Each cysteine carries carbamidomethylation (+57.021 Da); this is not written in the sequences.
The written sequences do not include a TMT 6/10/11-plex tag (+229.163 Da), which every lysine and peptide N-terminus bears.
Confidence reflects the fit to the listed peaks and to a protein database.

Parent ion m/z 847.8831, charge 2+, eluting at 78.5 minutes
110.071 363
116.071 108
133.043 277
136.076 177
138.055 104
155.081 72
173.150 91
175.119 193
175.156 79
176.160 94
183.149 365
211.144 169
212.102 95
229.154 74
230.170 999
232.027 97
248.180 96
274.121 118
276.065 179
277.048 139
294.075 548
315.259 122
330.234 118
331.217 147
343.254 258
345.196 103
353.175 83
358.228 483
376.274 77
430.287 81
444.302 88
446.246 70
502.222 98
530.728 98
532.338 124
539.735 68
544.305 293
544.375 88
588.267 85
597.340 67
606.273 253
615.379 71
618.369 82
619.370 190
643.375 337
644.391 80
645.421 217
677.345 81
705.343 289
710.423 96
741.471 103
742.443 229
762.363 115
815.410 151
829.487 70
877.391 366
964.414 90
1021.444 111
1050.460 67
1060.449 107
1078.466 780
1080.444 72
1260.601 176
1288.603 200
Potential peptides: {"DTCVGDSGGPLICD": 0.99}
Share of listed intensity explained: 43%
Precursor neutral mass: 1693.752 Da
Specificity: one end was not made by the enzyme
Order not fixed by the main ion series: P10-L11, C13-D14
Marked peaks: Imm-C(cam) (133.04) | GGP internal (212.10) | intact tag (230.17) | y2-H2O (276.07) | y2 (294.08) | b1 (345.20) | b2 (446.25) | b3-H2O (588.27) | b3 (606.27) | a4 (677.35) | b4 (705.34) | b5 (762.36) | b6 (877.39) | b7 (964.41) | b8 (1021.44) | b9-H2O (1060.45) | b9 (1078.47) | a11 (1260.60) | b11 (1288.60)

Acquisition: Source organism: Equus caballus. Sample conditions: material: saliva; mixed conditions: acute abdominal disease and healthy horses with pooled internal standard. Digested with trypsin. Data acquired on Q Exactive Plus.